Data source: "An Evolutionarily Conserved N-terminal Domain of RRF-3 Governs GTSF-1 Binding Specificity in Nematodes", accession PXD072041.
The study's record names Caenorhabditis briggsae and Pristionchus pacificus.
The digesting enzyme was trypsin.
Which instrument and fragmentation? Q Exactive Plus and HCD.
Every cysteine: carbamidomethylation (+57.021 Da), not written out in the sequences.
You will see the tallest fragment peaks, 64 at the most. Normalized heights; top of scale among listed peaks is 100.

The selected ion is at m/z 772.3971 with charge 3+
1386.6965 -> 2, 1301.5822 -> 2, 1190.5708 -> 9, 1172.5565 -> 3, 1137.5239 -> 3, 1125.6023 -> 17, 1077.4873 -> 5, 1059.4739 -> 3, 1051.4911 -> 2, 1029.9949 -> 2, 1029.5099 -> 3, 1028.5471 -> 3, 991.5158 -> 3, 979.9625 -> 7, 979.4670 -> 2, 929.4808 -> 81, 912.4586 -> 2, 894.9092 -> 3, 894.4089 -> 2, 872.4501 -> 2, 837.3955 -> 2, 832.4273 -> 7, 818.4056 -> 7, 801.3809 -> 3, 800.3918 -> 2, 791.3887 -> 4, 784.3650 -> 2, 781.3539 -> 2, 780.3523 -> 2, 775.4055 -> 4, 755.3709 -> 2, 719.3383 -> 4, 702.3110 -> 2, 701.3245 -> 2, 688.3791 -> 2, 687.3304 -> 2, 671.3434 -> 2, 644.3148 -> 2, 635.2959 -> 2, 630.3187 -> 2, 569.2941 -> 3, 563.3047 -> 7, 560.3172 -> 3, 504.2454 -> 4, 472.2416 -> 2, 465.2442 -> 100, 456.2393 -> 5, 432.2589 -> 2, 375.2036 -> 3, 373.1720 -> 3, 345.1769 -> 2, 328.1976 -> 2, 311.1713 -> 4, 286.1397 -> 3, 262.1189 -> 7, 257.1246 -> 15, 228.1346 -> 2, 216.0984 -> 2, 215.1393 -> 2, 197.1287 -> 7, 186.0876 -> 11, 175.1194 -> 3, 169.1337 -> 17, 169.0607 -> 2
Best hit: FNLESQVSN[Deamidated]GLPVPGSQQSAVR (confidence 0.95)
Mods: deamidation on N9 | Calculated mass: 2314.1553 Da | Matched intensity: 82% | Bonds covered: 15 of 21 | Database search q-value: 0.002 | Protein match: Uncharacterized protein (WBGene00103107, A0A454XRW9) | Precursor neutral mass: 2314.169 Da
Peak annotations: int PV-CO (169.1337) | y1 (175.1194) | int PV (197.1287) | int SQ (216.0984) | int NL (228.1346) | int QQ (257.1246) | b2 (262.1189) | int N[Deamidated]GL (286.1397) | y3-NH3 (328.1976) | int SN[Deamidated]GL (373.1720) | b3 (375.2036) | y4 (432.2589) | y9-H2O²⁺ (456.2393) | y9²⁺ (465.2442) | b4 (504.2454) | y5 (560.3172) | y11²⁺ (563.3047) | y6-NH3 (671.3434) | y6 (688.3791) | b6-H2O (701.3245) | b6-NH3 (702.3110) | b6 (719.3383) | y7 (775.4055) | b7-H2O (800.3918) | b7-NH3 (801.3809) | b7 (818.4056) | y8 (832.4273) | y9-NH3 (912.4586) | y9 (929.4808) | y10 (1028.5471) | b10-H2O (1059.4739) | b10 (1077.4873) | y11 (1125.6023) | b11-H2O (1172.5565) | b11 (1190.5708) | b13 (1386.6965)